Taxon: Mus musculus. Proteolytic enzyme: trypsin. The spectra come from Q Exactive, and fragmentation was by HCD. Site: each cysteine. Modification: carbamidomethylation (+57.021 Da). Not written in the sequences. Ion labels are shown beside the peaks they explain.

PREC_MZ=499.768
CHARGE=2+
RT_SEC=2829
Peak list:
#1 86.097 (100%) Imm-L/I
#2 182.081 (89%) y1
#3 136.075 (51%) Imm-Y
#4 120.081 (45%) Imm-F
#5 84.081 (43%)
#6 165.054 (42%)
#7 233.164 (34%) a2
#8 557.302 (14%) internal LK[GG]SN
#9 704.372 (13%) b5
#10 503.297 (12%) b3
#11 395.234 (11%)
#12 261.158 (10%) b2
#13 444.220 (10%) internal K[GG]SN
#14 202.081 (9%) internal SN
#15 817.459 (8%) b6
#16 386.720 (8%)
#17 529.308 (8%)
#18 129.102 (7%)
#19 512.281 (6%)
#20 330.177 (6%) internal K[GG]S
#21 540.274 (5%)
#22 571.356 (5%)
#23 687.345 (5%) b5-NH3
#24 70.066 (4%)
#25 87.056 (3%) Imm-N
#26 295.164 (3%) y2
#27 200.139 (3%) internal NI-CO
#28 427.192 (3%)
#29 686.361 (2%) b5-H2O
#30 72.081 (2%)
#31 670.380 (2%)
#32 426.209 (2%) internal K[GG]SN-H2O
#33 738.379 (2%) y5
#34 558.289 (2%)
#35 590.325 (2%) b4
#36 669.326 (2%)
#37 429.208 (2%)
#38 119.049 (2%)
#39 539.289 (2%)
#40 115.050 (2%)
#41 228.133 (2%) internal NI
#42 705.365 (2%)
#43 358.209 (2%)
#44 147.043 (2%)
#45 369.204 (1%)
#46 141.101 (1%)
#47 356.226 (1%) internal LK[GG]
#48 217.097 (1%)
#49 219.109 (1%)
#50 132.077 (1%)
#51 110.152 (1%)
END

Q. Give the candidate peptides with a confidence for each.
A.
  FLK[GG]SNIY | 98%

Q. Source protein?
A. Regulator of G-protein signaling 1 (Rgs1, Q9JL25), residues 190 to 196.

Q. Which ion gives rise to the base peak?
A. The ion observed at m/z 86.097 is Imm-L/I. It represents the immonium ion of leucine or isoleucine.

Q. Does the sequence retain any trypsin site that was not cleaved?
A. Zero missed sites.